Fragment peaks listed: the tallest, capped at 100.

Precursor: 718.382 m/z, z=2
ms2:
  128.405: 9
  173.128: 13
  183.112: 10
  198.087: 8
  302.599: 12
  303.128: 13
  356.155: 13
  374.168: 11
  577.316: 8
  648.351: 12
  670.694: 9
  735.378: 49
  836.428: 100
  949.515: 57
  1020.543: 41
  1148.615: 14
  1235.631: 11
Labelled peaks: y5 at 577.316; y6 at 648.351; y7 at 735.378; y8 at 836.428; y9 at 949.515; y10 at 1020.543; y12 at 1148.615; y13 at 1235.631; b2-H2O at 183.112; a2 at 173.128; int. SSGA at 303.128
Peptide call: ISSGAALTSATGMLR, confident, 99%
Molecular formula: C59H106N18O21S; Calculated mass: 1434.7501 Da; Matched intensity: 84%; Backbone bonds with an ion: 8 of 14; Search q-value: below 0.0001

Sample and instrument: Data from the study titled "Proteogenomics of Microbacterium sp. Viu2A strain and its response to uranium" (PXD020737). Sample: Microbacterium sp. Sample details: strain: Viu2A. The sample was digested using trypsin. The experiment used Q Exactive HF as its mass spectrometer.